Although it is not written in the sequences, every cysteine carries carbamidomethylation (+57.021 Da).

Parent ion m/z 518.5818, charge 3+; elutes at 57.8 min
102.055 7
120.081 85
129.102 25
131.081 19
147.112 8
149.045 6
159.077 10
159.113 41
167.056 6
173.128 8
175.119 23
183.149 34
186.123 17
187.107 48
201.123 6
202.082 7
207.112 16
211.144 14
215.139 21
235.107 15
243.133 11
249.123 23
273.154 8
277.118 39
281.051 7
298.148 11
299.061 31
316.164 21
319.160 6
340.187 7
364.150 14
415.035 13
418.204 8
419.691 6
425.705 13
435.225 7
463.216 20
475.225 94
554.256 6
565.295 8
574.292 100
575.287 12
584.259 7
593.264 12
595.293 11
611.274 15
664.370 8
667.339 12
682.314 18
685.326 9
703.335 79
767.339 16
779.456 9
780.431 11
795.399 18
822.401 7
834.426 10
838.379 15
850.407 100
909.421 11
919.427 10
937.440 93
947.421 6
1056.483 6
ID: SAPIEFAAGDGPHER - near certain
PTMs: none
Theoretical neutral mass: 1552.7270 Da
Precursor mass error: -2.2 ppm
Explained intensity: 18%
Backbone bonds with an ion: 8 of 14
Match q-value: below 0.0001
Precursor neutral mass: 1552.724 Da
Order not fixed by the main ion series: S1-A2, P3-I4, G9-D10, G11-E14
Annotated peaks: [(102.06, "imm(E)"), (120.08, "imm(F)"), (131.08, "a2+"), (159.08, "b2+"), (175.12, "y1+"), (298.15, "y5++"), (419.69, "y8++"), (584.26, "y11-H2O++"), (593.26, "y11++"), (595.29, "y5+"), (767.34, "y7+"), (838.38, "y8+"), (909.42, "y9+"), (1056.48, "y10+")]
Probably co-isolated: VSFEVGQDR (2+), giving b2+ 187.11, y3+ 418.20, b4+ 463.22, y4+ 475.23, y5+ 574.29, y6+ 703.34, y7+ 850.41, y8+ 937.44

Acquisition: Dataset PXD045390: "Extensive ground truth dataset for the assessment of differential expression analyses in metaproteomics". Enzyme used for proteolysis: trypsin. Fragmentation by HCD; spectra measured on Orbitrap Exploris 480.